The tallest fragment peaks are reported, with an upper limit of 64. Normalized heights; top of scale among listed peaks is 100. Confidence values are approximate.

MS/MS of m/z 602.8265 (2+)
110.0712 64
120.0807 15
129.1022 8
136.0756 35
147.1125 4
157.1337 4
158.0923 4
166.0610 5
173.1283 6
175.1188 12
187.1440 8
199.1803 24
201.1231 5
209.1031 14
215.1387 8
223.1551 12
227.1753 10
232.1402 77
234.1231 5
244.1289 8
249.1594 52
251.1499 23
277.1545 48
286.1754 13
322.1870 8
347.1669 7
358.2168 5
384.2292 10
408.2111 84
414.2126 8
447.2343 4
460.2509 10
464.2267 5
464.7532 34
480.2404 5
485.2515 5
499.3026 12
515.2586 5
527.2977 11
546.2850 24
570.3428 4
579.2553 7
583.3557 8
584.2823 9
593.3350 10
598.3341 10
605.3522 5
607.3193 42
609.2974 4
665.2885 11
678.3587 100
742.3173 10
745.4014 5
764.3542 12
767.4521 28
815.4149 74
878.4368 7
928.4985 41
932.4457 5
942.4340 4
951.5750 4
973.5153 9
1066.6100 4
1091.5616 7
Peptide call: IYLHAFLDGR (0.99)
Elemental formula: C57H85N15O14 | Theoretical neutral mass: 1203.6400 Da | Precursor mass error: -1.3 ppm | Matched intensity: 76% | Backbone bonds with an ion: 9 of 9 | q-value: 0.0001 | Observed mass: 1203.638 Da | Residues the ladder does not order: none
Ion assignments:
110.0712: imm H
120.0807: imm F
136.0756: imm Y
158.0923: y1-NH3+
175.1188: y1+
209.1031: internal-HA
223.1551: internal-LH-CO
232.1402: y2+
249.1594: a2+
251.1499: internal-LH
277.1545: b2+
322.1870: internal-LHA
347.1669: y3+
408.2111: y7++
414.2126: internal-YLH
460.2509: y4+
464.7532: y8++
485.2515: internal-YLHA
499.3026: a4+
527.2977: b4+
546.2850: y9++
570.3428: a5+
598.3341: b5+
607.3193: y5+
678.3587: y6+
745.4014: b6+
815.4149: y7+
928.4985: y8+
973.5153: b8+
1091.5616: y9+

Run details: Protease used: trypsin. Instrument = Orbitrap Exploris 480; fragmentation = HCD.